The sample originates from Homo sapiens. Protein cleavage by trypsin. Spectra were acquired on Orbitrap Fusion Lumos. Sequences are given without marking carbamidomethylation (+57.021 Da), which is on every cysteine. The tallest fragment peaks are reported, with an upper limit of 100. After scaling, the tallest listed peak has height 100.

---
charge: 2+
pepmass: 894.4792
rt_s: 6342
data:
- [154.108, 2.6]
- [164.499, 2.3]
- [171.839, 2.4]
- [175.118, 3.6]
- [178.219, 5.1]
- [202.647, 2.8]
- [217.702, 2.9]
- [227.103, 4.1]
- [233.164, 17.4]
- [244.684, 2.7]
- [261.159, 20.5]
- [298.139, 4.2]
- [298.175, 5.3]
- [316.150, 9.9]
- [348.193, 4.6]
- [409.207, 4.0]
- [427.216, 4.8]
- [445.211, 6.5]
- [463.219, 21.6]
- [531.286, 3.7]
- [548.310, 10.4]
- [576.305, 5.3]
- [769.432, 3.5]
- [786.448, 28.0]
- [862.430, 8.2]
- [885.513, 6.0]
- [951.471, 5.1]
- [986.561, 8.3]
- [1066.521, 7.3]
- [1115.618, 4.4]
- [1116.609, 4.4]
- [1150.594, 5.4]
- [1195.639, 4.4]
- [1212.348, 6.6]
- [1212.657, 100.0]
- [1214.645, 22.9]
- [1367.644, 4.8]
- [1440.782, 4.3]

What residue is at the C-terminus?
It is arginine (R).

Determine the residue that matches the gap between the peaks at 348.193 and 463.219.
The match is aspartate (D): gap 115.026, residue mass 115.027.

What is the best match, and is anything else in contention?
1. FLSDIPETVPLSTVNR (0.99)

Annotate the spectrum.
{"y1": 175.118, "int(PE)": 227.103, "a2": 233.164, "b2": 261.159, "int(LSD-H2O)": 298.139, "int(TVP)": 298.175, "int(LSD)": 316.150, "b3": 348.193, "int(PETV)": 427.216, "b4-H2O": 445.211, "b4": 463.219, "a5": 548.310, "b5": 576.305, "y7-NH3": 769.432, "y7": 786.448, "y8": 885.513, "y9": 986.561, "y10": 1115.618, "y11-NH3": 1195.639, "b11": 1212.657, "y13": 1440.782}

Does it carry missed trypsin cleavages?
Zero.

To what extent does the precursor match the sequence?
That is an error of -1.5 ppm, since the calculated m/z is 894.4805.